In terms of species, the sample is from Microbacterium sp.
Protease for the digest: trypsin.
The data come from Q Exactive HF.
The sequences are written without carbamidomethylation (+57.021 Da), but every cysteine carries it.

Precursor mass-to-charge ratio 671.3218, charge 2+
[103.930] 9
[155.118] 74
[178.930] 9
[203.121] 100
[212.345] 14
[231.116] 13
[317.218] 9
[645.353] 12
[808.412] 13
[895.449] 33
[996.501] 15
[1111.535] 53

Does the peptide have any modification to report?
No.

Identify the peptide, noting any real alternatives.
* VMDTSYAEGAGIK: 99%

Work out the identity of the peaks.
* 203.121 = a2
* 231.116 = b2
* 317.218 = y3
* 645.353 = y7
* 808.412 = y8
* 895.449 = y9
* 996.501 = y10
* 1111.535 = y11

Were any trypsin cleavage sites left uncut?
There are none.